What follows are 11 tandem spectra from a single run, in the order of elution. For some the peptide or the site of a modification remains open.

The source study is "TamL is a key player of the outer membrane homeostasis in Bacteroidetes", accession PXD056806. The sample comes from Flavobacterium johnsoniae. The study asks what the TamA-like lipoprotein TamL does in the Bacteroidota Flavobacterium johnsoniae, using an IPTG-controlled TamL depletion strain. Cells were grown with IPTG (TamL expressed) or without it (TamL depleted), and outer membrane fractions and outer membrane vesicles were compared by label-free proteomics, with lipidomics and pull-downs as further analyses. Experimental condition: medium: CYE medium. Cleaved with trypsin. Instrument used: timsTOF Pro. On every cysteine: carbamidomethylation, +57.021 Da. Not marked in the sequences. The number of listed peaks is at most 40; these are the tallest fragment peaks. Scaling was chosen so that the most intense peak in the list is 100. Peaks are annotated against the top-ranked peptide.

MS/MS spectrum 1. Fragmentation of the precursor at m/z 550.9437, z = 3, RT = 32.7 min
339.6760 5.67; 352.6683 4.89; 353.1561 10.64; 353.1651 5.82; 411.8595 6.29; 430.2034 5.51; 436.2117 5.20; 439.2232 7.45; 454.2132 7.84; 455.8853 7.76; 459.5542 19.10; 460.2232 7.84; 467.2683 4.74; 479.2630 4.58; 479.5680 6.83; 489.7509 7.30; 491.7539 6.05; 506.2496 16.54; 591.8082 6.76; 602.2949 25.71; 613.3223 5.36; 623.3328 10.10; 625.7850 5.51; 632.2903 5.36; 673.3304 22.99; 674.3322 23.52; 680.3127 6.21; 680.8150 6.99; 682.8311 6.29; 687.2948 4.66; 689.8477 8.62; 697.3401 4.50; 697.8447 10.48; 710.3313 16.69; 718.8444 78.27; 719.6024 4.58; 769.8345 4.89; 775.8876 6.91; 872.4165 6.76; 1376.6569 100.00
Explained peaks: nothing assigned
Sequences that fit: no reliable match

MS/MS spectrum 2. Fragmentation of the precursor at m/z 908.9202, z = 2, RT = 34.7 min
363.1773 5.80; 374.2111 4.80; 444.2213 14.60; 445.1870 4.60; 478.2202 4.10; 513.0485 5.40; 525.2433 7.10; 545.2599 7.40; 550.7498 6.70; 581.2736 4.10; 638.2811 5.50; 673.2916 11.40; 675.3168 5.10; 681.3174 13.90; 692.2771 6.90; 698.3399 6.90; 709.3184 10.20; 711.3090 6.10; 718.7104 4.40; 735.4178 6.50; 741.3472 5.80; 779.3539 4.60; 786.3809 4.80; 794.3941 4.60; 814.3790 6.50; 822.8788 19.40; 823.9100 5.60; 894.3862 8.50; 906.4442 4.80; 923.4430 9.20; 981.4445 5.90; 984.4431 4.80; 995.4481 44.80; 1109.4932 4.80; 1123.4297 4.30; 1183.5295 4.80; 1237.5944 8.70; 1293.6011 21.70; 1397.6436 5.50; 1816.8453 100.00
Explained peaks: nothing assigned
Sequences that fit: no confident match

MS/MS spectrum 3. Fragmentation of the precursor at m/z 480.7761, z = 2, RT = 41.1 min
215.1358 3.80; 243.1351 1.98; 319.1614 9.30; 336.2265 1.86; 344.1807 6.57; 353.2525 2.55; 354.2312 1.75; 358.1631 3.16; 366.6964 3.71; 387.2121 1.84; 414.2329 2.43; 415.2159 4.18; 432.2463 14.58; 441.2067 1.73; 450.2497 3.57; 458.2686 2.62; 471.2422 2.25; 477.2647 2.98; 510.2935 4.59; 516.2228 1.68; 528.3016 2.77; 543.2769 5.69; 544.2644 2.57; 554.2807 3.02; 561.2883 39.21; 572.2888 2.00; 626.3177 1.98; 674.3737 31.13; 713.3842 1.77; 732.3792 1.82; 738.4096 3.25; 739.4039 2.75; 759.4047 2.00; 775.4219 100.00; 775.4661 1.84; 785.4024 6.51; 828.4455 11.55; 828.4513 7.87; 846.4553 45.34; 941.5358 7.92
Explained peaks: nothing assigned
Sequences that fit: unassigned
Some peaks fit a peptide that may have been co-isolated: IATLEIDGK (2+), giving 319.1614 y3, 432.2463 y4, 528.3016 b5, 561.2883 y5, 674.3737 y6, 775.4219 y7, 846.4553 y8

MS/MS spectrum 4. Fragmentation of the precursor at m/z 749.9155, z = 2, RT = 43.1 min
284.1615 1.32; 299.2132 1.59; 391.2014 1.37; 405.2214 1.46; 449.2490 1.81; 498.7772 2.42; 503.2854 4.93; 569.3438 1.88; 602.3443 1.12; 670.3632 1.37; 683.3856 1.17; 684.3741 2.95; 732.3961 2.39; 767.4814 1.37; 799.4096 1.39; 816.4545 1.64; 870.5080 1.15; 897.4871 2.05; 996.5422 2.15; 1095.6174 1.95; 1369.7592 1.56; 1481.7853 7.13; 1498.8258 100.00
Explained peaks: nothing assigned
Sequences that fit: none found

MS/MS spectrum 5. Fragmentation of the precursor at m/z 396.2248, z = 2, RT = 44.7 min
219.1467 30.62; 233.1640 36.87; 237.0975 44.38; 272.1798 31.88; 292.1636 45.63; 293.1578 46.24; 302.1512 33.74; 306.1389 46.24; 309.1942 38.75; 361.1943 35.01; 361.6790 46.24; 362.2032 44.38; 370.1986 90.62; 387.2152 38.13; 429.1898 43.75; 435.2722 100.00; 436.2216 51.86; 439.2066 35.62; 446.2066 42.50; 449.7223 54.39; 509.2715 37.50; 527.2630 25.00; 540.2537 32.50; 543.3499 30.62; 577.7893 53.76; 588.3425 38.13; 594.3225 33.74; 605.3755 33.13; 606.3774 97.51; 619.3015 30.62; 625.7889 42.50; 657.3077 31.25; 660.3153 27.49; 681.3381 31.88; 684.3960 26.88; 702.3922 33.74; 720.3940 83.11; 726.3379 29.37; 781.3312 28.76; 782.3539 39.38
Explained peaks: 435.2722 y3, 605.3755 y5, 720.3940 y6, 588.3425 y5-NH3, 702.3922 y6-H2O, 387.2152 prec-H2O^2
Sequences that fit:
1. ADGIFLR (55%)

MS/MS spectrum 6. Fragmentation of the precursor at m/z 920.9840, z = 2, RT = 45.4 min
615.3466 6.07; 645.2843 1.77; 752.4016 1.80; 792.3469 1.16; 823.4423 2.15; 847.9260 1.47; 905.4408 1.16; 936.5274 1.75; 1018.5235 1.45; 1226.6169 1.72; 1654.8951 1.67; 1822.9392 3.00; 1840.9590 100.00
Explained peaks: nothing assigned
Sequences that fit: none found

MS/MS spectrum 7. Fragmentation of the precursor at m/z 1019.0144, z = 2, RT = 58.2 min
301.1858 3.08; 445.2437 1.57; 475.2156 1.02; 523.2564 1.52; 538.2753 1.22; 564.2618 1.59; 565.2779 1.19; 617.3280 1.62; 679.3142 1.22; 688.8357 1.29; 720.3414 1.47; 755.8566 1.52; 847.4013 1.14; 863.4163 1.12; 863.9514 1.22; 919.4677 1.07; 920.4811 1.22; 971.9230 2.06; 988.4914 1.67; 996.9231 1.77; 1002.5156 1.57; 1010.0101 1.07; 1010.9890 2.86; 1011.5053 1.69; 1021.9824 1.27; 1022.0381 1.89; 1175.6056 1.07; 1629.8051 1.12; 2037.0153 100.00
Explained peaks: 301.1858 y3, 617.3280 y6, 1175.6056 y11, 564.2618 b5, 1010.0101 prec-H2O^2, 2037.0153 prec
Sequences that fit:
1. AESLYNALDESVKNTTPGK (60%)

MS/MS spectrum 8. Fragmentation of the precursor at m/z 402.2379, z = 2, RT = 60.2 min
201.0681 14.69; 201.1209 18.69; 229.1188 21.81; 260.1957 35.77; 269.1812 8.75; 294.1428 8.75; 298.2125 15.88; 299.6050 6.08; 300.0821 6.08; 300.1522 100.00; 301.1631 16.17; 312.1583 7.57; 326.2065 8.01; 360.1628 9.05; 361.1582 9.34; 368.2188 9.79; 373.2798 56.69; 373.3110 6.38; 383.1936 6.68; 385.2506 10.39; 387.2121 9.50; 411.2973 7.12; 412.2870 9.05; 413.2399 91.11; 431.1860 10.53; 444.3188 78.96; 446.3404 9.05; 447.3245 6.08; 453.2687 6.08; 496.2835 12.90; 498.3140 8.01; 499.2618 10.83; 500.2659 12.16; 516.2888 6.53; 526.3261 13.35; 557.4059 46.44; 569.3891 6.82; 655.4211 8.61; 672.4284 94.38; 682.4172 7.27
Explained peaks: 260.1957 y2, 373.2798 y3, 444.3188 y4, 557.4059 y5, 672.4284 y6, 360.1628 b3, 298.2125 int. IAL, 411.2973 int. IALL, 413.2399 int. DIAL
Sequences that fit:
1. MDIALLK (99%)
Error: -1.3 ppm

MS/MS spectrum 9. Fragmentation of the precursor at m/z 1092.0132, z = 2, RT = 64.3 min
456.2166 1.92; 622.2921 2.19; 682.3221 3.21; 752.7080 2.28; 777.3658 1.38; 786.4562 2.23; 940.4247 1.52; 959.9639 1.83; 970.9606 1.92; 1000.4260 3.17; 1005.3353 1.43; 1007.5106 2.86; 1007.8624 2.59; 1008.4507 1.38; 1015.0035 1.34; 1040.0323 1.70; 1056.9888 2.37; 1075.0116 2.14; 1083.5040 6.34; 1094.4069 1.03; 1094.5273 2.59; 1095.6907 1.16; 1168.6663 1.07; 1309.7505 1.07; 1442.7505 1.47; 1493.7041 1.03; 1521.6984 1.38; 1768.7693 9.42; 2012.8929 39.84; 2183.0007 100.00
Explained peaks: 777.3658 y7, 940.4247 y8, 1768.7693 y15, 2012.8929 y17, 1083.5040 prec-NH3^2, 2183.0007 prec
Sequences that fit:
1. AVPFPNNEQM[Oxidation]VYDTGEDLK (60%)

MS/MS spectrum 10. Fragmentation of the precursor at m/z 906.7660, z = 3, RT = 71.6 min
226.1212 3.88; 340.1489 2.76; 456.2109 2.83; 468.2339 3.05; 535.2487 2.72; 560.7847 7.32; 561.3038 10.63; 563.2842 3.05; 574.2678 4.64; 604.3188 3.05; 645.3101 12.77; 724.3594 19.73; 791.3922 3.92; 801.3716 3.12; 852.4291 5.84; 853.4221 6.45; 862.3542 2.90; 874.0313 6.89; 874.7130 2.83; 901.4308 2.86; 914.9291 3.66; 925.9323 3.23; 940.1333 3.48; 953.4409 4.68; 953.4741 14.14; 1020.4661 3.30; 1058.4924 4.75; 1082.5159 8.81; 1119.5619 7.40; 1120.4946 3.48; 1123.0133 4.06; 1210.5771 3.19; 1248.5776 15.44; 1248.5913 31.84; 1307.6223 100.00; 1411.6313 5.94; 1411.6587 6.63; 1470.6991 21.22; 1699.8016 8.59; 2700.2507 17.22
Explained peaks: nothing assigned
Sequences that fit: no reliable match
Some peaks fit a peptide that may have been co-isolated: LYAQQWTEVQYPQETQYDLTGR (3+), giving 724.3594 y6, 953.4741 y8, 1082.5159 y9, 1210.5771 y10, 1307.6223 y11

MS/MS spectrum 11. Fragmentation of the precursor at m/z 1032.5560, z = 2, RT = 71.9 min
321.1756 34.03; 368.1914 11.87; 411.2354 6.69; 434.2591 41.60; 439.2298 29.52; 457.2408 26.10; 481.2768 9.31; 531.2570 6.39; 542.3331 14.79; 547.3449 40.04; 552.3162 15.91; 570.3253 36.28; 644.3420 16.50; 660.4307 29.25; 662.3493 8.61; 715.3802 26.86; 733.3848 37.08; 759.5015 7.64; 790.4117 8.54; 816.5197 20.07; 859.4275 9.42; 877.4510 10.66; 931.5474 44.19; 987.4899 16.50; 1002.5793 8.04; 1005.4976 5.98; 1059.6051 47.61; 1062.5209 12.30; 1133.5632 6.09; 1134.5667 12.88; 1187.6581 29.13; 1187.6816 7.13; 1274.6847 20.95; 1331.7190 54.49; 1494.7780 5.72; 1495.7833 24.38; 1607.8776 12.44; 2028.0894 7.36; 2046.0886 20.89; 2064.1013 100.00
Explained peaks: nothing assigned
Sequences that fit: unidentified
Some peaks fit a peptide that may have been co-isolated: GAAASVLYGSQGANGVILLSSK (2+), giving 321.1756 y3, 434.2591 y4, 457.2408 b6, 547.3449 y5, 570.3253 b7, 660.4307 y6, 733.3848 b8, 759.5015 y7, 790.4117 b9, 816.5197 y8, 1005.4976 b11, 1062.5209 b12, 1133.5632 b13